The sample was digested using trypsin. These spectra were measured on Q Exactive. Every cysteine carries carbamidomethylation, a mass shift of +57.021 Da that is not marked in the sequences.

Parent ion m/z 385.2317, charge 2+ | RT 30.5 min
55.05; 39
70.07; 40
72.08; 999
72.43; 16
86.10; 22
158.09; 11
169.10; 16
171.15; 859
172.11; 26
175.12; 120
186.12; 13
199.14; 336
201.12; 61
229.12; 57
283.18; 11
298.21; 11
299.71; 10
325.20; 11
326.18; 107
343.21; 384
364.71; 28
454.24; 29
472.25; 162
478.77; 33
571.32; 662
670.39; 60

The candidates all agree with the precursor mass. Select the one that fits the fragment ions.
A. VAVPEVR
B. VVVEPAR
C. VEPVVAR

B. b and y ion matches: 2 for A, 7 for B and 3 for C.

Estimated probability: 0.99
Assignments: 72.08 [V immonium] | 171.15 [a2] | 571.32 [y5] | 343.21 [y3] | 199.14 [b2] | 472.25 [y4] | 175.12 [y1] | 326.18 [y3-NH3] | 201.12 [internal-VE-CO] | 670.39 [y6] | 229.12 [internal-VE] | 70.07 [P immonium] | 454.24 [y4-H2O] | 169.10 [internal-PA] | 325.20 [y3-H2O] | 158.09 [y1-NH3] | 298.21 [b3]